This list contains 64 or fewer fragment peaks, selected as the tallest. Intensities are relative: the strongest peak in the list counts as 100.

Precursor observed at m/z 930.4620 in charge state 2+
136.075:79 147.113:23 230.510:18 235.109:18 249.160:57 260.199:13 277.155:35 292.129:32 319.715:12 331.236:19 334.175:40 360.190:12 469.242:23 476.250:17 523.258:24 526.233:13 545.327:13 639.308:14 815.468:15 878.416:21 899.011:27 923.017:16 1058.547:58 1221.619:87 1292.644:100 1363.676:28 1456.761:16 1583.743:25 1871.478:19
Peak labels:
- y(1), 147.113
- y(2), 260.199
- y(3), 331.236
- y(5), 545.327
- y(8), 815.468
- y(10), 1058.547
- y(11), 1221.619
- y(12), 1292.644
- y(13), 1363.676
- y(15), 1583.743
- b(2), 277.155
- b(3), 334.175
- b(6), 639.308
- a(2), 249.160
- int(YA), 235.109
- int(GYA), 292.129
- imm. Y, 136.075
Best match: YLGYAAYENGNVDVAIK
Confidence: 0.99
Mods: none
Elemental formula: C85H126N20O27
Theoretical neutral mass: 1858.9101 Da
Error: -0.4 ppm
Backbone bonds with an ion: 11 of 16
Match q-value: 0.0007
Residues the ladder does not order: Y1-L2, E8-N9, G10-V12, D13-V14

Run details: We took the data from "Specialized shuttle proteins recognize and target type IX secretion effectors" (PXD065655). In terms of species, the sample is from Flavobacterium johnsoniae. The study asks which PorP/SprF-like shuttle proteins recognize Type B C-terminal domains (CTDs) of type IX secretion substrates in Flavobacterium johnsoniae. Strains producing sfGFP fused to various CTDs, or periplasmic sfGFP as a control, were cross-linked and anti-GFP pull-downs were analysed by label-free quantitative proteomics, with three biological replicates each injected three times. Proteolysis: trypsin. Measurements were performed with Q Exactive Plus as the instrument. Where isotope peaks gave a fragment's charge, it was converted to its singly charged m/z.